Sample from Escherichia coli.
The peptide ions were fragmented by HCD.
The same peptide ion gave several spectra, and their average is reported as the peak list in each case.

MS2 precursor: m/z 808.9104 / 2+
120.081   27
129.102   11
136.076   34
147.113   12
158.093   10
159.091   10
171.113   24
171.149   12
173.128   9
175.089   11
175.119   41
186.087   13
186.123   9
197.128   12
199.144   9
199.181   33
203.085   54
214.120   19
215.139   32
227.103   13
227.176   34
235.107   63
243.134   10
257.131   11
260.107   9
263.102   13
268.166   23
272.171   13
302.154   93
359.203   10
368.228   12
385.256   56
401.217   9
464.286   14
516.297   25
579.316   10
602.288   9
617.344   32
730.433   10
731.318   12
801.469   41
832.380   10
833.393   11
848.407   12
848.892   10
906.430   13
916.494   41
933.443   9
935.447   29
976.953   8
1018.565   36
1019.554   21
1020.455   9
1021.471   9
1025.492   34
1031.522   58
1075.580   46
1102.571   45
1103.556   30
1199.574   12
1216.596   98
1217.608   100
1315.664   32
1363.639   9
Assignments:
158.093	y1-NH3+
171.149	internal VV-CO
175.089	a2+
175.119	y1+
186.087	internal NA
186.123	internal VN-CO
197.128	internal LT-H2O
199.144	internal VV
203.085	b2+
214.120	internal VN
215.139	internal LT
302.154	b3+
368.228	y3-NH3+
385.256	y3+
516.297	y4+
617.344	y5+
730.433	y6+
801.469	y7+
916.494	y8+
1031.522	y9+
1199.574	y11-NH3+
1216.596	y11+
1217.608	y11+ 13C
1315.664	y12+
Ranked matches:
1) VCVVNADDALTMPIR (confidence 99%)
Cleavages seen: 11 of 14 | From protein: UDP-N-acetylmuramoylalanine--D-glutamate ligase (murD, P14900) | Residues: 208-222 | Organism: Escherichia coli | Order not fixed by the main ion series: V1-C2, N5-A6, P13-I14